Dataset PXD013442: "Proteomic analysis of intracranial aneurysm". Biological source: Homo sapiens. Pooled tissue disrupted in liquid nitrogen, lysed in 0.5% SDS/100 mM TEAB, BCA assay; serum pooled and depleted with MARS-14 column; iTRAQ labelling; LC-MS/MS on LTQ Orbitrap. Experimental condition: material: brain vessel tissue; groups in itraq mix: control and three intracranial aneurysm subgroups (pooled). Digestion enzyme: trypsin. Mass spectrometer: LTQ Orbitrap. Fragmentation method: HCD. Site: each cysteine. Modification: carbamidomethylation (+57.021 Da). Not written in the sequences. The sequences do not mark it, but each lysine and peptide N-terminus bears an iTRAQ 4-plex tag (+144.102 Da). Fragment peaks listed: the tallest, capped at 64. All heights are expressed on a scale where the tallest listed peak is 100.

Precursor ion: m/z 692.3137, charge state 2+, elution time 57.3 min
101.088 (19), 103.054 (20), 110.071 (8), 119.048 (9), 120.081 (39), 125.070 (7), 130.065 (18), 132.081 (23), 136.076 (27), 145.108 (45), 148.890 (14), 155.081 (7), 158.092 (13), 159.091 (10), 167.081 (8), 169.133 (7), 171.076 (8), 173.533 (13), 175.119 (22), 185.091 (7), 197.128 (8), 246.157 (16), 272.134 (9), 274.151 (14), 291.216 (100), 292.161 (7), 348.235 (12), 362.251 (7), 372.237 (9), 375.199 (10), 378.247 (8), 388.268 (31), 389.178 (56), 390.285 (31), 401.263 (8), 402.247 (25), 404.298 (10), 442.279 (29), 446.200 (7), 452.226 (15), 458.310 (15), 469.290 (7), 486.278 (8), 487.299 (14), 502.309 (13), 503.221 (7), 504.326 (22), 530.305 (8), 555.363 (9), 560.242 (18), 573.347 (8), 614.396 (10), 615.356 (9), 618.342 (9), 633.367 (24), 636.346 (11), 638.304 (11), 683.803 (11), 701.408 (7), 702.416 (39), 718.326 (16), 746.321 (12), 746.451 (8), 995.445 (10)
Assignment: EDGGGWWYNR (0.99)
Elemental formula: C60[13C]3H82N17[15N]O18
Error: +0.2 ppm
Matched intensity: 31%
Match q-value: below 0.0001
Organism: Homo sapiens
Order taken from the database: Y8-N9
Assignments:
ion	m/z
y1	175.119
y3	452.226
y4	638.304
y8	995.445
b1	274.151
b2	389.178
b3	446.200
b4	503.221
b5	560.242
b6	746.321
y1-NH3	158.092
y2-NH3	272.134
a1	246.157
a6	718.326
precursor-NH3^2	683.803
immonium Y	136.076
immonium W	159.091
intact tag	145.108